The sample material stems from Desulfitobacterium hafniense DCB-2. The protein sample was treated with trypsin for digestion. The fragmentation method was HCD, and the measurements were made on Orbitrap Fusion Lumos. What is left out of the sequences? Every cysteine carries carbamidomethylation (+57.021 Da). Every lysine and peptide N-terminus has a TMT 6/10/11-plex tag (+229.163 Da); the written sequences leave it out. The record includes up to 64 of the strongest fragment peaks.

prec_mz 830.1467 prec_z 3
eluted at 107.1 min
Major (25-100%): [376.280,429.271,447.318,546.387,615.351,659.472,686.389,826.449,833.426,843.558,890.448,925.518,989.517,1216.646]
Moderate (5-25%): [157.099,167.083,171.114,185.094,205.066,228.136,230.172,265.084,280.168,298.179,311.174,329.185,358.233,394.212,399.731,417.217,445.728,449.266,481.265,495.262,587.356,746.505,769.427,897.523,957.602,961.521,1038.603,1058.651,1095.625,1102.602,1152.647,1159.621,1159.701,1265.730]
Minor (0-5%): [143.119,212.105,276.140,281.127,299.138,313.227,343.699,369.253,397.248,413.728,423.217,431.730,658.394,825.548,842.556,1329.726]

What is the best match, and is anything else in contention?
QAWAM[+15.9949]GVIGGITTNPSLVAK - firm, 99%

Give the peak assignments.
- 143.119: int. IG-CO
- 157.099: int. GV
- 167.083: int. PS-H2O
- 171.114: int. IG
- 185.094: int. PS
- 205.066: int. M[+15.9949]G
- 212.105: int. NP
- 228.136: int. IGG
- 230.172: intact tag
- 280.168: int. PSL-H2O
- 281.127: int. NPS-H2O
- 298.179: int. PSL
- 299.138: int. NPS
- 329.185: int. GGIT
- 358.233: b1
- 376.280: y1
- 397.248: int. PSLV
- 417.217: int. M[+15.9949]GVI
- 429.271: b2
- 447.318: y2
- 546.387: y3
- 587.356: a3
- 615.351: b3
- 658.394: a4
- 659.472: y4
- 686.389: b4
- 746.505: y5
- 769.427: b5-CH4SO
- 825.548: y6-H2O
- 826.449: b6-CH4SO
- 833.426: b5
- 843.558: y6
- 890.448: b6
- 925.518: b7-CH4SO
- 957.602: y7
- 961.521: a7
- 989.517: b7
- 1038.603: b8-CH4SO
- 1058.651: y8
- 1095.625: b9-CH4SO
- 1102.602: b8
- 1152.647: b10-CH4SO
- 1159.621: b9
- 1159.701: y9
- 1216.646: b10
- 1265.730: b11-CH4SO
- 1329.726: b11